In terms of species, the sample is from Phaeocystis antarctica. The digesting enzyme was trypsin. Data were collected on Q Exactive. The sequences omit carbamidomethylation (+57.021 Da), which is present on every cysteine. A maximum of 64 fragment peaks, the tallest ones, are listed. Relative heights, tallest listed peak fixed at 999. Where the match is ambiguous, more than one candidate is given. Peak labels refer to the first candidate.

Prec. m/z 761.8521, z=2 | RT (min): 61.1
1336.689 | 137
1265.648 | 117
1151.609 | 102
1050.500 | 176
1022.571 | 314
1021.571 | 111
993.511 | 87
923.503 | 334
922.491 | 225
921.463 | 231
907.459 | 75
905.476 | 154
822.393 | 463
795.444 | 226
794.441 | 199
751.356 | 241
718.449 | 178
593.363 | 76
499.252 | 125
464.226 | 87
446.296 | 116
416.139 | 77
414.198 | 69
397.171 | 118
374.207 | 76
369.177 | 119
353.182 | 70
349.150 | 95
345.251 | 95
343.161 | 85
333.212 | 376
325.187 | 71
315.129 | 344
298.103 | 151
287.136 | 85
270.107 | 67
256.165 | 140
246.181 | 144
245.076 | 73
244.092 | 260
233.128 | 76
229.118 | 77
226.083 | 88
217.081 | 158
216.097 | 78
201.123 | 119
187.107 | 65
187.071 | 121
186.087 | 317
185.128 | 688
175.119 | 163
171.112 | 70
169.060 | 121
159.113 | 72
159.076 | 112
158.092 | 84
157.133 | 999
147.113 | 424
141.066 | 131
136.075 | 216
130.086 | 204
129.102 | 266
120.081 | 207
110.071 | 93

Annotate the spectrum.
- y8, 822.393
- y7, 751.356
- y9, 921.463
- y10, 1050.500
- y1, 175.119
- b2, 187.071
- b2-H2O, 169.060
- a2, 159.076
- y4, 464.226
- y1-NH3, 158.092
- b3-H2O, 270.107

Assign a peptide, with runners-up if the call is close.
- GETGQEVAGMVSAMR [near certain, 99%]
Likely co-fragmented peptide: AIANEVQSNFISVK (2+), giving y1 147.113, b2 185.128, y2 246.181, b3 256.165, y3 333.212, y4 446.296, b5 499.252, y5 593.363, y7 794.441, y8 922.491, y9 1021.571